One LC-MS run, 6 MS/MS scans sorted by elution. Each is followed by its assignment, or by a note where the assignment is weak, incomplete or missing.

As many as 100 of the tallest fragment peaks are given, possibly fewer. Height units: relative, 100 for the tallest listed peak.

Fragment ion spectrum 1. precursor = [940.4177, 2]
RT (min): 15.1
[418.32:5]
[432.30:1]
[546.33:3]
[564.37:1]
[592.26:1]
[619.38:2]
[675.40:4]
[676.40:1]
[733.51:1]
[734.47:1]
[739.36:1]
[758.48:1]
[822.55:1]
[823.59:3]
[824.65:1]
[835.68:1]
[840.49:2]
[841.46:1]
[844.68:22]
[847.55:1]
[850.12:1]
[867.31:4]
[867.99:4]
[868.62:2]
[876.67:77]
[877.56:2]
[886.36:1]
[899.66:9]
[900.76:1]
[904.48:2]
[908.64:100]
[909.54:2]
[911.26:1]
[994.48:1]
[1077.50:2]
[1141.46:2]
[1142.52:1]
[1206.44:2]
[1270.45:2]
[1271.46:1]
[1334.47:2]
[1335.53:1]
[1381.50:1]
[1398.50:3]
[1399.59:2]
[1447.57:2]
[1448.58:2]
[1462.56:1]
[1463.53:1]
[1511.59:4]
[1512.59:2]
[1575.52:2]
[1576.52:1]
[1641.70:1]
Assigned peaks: 592.26 = y(4), 1334.47 = y(10), 418.32 = b(1), 546.33 = b(2), 675.40 = b(3), 1270.45 = b(8)-H2O, 676.40 = b(3) M+1, 1335.53 = y(10) M+1
Peptide call: [iTRAQ8plex]-LQEMM[Dioxidation]ATM[Oxidation]C[Carbamidomethyl]QER, very low; else [iTRAQ8plex]-LQEM[Dioxidation]MATM[Oxidation]C[Carbamidomethyl]QER, very low
The fragments leave the site open.
Observed mass: 1878.821 Da

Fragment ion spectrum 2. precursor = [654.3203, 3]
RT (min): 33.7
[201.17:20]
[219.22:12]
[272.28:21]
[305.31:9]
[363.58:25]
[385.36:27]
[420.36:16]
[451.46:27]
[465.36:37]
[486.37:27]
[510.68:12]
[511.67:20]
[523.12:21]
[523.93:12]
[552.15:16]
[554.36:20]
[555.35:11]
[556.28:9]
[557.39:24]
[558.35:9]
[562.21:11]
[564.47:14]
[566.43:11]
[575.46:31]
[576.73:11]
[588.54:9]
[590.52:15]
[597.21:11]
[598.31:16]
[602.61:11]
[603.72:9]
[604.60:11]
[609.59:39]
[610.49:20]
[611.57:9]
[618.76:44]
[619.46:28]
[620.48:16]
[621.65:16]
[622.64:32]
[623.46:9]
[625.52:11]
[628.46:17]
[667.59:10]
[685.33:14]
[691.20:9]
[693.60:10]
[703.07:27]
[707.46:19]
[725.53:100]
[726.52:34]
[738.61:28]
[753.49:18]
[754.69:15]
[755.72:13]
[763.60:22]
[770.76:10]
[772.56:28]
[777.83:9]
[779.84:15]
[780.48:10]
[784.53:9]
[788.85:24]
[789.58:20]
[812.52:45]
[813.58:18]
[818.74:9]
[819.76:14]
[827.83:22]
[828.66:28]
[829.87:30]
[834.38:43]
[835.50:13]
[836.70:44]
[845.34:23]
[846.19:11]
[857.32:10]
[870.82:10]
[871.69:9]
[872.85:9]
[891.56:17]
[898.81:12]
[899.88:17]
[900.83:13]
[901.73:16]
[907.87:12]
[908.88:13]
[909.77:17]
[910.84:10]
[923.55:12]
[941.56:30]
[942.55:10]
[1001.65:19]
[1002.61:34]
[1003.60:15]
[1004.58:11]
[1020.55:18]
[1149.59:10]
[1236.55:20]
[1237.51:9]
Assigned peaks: 272.28 = y(2), 385.36 = y(3), 486.37 = y(4), 557.39 = y(5), 628.46 = y(6), 725.53 = y(7), 812.52 = y(8), 941.56 = y(9), 564.47 = y(11)++, 465.36 = b(1), 834.38 = b(6), 891.56 = b(7), 1020.55 = b(8), 1149.59 = b(9), 575.46 = b(9)++, 1236.55 = b(10), 618.76 = b(10)++, 667.59 = b(11)++, 703.07 = b(12)++, 738.61 = b(13)++, 707.46 = y(7)-H2O, 836.70 = b(15)-H2O++, 558.35 = y(5) M+1, 726.52 = y(7) M+1, 813.58 = y(8) M+1, 835.50 = b(6) M+1, 942.55 = y(9) M+1, 1237.51 = b(10) M+1
Peptide call: [iTRAQ8plex]-C[Carbamidomethyl]SGPGAGEESPAATLPR, fairly high
Monoisotopic mass: 1959.9627 Da
Intensity explained: 40%
Observed mass: 1959.939 Da
Termini: one end was not made by the enzyme
Stretches of unproven order: S2-A6, P16-R17

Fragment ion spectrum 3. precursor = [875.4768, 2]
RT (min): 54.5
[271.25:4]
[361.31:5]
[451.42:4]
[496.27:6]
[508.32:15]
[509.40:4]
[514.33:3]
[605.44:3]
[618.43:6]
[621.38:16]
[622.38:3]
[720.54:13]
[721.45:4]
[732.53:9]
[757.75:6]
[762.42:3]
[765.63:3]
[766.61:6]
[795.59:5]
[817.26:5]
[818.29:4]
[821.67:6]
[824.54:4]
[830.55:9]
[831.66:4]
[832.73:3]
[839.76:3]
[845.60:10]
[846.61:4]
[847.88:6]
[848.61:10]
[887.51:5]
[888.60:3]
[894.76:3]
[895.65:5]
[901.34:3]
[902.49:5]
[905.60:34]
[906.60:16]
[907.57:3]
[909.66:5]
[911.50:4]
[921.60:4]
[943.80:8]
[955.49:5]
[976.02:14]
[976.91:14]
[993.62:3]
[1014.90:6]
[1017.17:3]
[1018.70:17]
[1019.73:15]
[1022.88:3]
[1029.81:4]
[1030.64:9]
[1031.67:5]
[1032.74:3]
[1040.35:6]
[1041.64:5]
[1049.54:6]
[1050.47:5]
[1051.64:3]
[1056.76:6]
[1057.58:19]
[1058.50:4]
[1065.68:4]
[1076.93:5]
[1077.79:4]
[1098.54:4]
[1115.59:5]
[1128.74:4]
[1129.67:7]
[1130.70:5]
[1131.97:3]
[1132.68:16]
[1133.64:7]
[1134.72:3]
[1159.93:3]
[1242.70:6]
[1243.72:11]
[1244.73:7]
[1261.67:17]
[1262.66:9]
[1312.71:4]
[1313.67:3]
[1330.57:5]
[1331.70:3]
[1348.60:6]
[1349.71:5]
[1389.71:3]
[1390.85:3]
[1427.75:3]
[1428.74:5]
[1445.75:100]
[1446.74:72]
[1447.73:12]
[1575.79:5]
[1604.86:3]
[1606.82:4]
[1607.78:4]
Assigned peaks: 361.31 = y(3), 508.32 = y(4), 621.38 = y(5), 720.54 = y(6), 848.61 = y(7), 905.60 = y(8), 1018.70 = y(9), 1132.68 = y(10), 1261.67 = y(11), 618.43 = b(3), 732.53 = b(4), 845.60 = b(5), 902.49 = b(6), 1030.64 = b(7), 1129.67 = b(8), 1242.70 = b(9), 830.55 = y(7)-H2O, 887.51 = y(8)-H2O, 1243.72 = y(11)-H2O, 509.40 = y(4) M+1, 622.38 = y(5) M+1, 721.45 = y(6) M+1, 831.66 = y(7)-H2O M+1, 846.61 = b(5) M+1, 906.60 = y(8) M+1, 1031.67 = b(7) M+1, 1130.70 = b(8) M+1, 1133.64 = y(10) M+1, 1262.66 = y(11) M+1
Peptide call: [iTRAQ8plex]-PSENLGQVLFGER, high
Monoisotopic mass: 1748.9364 Da
Intensity explained: 35%
Observed mass: 1748.939 Da
Stretches of unproven order: P1-S2, G11-R13

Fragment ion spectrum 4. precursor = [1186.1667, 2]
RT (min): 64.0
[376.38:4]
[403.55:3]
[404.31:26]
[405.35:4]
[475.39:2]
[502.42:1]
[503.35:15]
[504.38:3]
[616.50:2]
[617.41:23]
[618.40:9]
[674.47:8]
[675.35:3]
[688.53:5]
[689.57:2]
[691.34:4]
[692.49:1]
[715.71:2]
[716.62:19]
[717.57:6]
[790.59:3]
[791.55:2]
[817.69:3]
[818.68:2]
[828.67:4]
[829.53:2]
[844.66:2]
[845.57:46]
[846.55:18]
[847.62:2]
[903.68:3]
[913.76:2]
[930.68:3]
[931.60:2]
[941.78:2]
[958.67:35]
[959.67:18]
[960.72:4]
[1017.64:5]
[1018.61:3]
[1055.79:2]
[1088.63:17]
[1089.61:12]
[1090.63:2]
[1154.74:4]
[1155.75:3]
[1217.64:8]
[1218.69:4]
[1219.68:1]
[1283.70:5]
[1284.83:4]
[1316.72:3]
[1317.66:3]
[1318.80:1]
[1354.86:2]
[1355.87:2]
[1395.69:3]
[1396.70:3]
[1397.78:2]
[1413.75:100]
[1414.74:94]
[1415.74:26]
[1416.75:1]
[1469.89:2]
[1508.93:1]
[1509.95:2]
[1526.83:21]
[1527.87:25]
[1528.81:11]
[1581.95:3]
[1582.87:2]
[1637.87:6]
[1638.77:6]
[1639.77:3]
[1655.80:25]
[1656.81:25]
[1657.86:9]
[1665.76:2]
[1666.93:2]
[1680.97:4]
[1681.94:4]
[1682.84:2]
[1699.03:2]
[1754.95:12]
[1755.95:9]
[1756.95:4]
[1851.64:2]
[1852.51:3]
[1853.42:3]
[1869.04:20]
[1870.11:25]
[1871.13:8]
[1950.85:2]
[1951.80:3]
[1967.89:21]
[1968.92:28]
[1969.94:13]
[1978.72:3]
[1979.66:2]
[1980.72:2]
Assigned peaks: 691.34 = y(5), 1017.64 = y(8), 1088.63 = y(9), 1217.64 = y(10), 1316.72 = y(11), 1413.75 = y(12), 1526.83 = y(13), 1655.80 = y(14), 1754.95 = y(15), 1869.04 = y(16), 1967.89 = y(17), 404.31 = b(1), 503.35 = b(2), 617.41 = b(3), 716.62 = b(4), 845.57 = b(5), 958.67 = b(6), 1154.74 = b(8), 1283.70 = b(9), 1354.86 = b(10), 1581.95 = b(12), 1680.97 = b(13), 1395.69 = y(12)-H2O, 1396.70 = y(12)-NH3, 1637.87 = y(14)-H2O, 1638.77 = y(14)-NH3, 376.38 = a(1), 475.39 = a(2), 688.53 = a(4), 930.68 = a(6), 405.35 = b(1) M+1, 504.38 = b(2) M+1, 618.40 = b(3) M+1, 692.49 = y(5) M+1, 717.57 = b(4) M+1, 846.55 = b(5) M+1, 959.67 = b(6) M+1, 1018.61 = y(8) M+1, 1089.61 = y(9) M+1, 1155.75 = b(8) M+1, 1218.69 = y(10) M+1, 1284.83 = b(9) M+1, 1317.66 = y(11) M+1, 1355.87 = b(10) M+1, 1397.78 = y(12)-NH3 M+1, 1414.74 = y(12) M+1, 1582.87 = b(12) M+1, 1639.77 = y(14)-NH3 M+1, 1656.81 = y(14) M+1, 1681.94 = b(13) M+1, 1755.95 = y(15) M+1, 1870.11 = y(16) M+1, 1968.92 = y(17) M+1
Peptide call: [iTRAQ8plex]-VVNVELPVEANLVW[Dioxidation]QLGR, fairly high
Monoisotopic mass: 2370.3214 Da
Intensity explained: 79%
Observed mass: 2370.319 Da
Stretches of unproven order: N11-L12, W14-R18

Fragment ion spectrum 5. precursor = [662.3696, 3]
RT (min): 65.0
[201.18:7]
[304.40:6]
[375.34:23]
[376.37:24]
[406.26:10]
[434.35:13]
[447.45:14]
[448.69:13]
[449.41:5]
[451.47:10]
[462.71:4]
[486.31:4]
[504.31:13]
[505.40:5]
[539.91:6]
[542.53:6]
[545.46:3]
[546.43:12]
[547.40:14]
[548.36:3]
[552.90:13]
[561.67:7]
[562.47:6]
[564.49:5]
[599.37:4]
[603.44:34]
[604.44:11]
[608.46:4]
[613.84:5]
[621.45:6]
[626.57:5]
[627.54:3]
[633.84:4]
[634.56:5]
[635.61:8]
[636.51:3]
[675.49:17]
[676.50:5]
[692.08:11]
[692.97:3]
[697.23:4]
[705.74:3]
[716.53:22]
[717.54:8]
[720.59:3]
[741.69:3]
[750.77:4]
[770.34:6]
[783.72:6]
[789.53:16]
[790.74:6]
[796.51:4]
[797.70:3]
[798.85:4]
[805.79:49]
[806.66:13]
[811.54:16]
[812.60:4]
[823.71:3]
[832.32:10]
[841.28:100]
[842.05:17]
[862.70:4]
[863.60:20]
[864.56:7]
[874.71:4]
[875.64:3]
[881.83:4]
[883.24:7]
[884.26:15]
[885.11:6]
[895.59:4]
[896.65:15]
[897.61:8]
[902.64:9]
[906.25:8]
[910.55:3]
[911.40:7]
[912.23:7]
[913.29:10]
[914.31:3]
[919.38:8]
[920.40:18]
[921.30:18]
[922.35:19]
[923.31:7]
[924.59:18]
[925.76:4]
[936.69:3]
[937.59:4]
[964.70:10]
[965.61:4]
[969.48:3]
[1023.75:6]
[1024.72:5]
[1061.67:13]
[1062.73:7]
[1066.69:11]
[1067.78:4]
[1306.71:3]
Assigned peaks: 375.34 = y(3), 504.31 = y(4), 603.44 = y(5), 716.53 = y(6), 863.60 = y(7), 964.70 = y(8), 1061.67 = y(9), 720.59 = y(12)++, 805.79 = y(14)++, 376.37 = b(1), 447.45 = b(2), 546.43 = b(3), 811.54 = b(5), 406.26 = b(5)++, 924.59 = b(6), 635.61 = b(9)++, 692.08 = b(10)++, 862.70 = b(13)++, 906.25 = b(14)++, 552.90 = b(8)-H2O++, 896.65 = a(6), 505.40 = y(4) M+1, 604.44 = y(5) M+1, 717.54 = y(6) M+1, 812.60 = b(5) M+1, 864.56 = y(7) M+1, 925.76 = b(6) M+1, 965.61 = y(8) M+1, 1062.73 = y(9) M+1
Peptide call: [iTRAQ8plex]-AAVENLPTFLVELSR with a sodium ion in place of a proton (+21.982 Da); the site is not settled, fairly high
Observed mass: 1984.087 Da

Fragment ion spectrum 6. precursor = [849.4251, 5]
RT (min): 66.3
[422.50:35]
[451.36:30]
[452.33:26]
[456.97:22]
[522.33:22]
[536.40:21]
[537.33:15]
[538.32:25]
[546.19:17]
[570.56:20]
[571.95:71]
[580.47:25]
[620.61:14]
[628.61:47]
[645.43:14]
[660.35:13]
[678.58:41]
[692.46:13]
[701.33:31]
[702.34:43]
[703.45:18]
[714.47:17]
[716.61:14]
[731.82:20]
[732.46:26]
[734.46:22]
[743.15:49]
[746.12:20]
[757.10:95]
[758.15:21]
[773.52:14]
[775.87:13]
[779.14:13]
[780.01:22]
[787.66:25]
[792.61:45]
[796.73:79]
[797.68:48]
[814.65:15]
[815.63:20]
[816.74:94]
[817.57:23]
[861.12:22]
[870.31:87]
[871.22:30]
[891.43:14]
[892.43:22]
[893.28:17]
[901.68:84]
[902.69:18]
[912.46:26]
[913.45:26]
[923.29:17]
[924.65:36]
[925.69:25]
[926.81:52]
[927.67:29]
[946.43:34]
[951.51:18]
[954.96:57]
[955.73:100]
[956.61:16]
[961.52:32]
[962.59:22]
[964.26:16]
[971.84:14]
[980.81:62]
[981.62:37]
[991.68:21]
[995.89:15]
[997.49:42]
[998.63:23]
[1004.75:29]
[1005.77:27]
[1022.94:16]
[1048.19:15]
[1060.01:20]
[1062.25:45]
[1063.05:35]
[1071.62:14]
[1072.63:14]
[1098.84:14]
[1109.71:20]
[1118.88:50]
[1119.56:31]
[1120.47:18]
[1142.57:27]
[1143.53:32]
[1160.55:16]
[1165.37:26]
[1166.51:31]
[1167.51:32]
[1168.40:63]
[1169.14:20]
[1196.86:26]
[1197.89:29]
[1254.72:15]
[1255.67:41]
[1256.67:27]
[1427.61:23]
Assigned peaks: 451.36 = y(1), 522.33 = y(2), 1004.75 = y(15)++, 580.47 = b(2), 924.65 = b(6), 1071.62 = b(7), 1255.67 = b(9), 1062.25 = b(16)++, 1118.88 = b(17)++, 1168.40 = b(18)++, 1196.86 = b(19)++, 1109.71 = b(17)-H2O++, 1142.57 = b(8) or y(17)++, 925.69 = b(6) M+1, 1256.67 = b(9) M+1
Peptide call: [iTRAQ8plex]-FQSSAVM[Oxidation]ALQEAC[Carbamidomethyl]ESYLVGLFEDTNLC[Carbamidomethyl]AIH[Oxidation]AK[iTRAQ8plex], very low
Observed mass: 4242.089 Da

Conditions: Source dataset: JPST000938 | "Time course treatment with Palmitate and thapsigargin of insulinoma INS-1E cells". The sample under study is from Rattus rattus. Proteolysis was carried out with trypsin. How were the spectra acquired? On LTQ Orbitrap Velos, using CID. Low-resolution MS/MS; allow 0.5 m/z on fragment masses.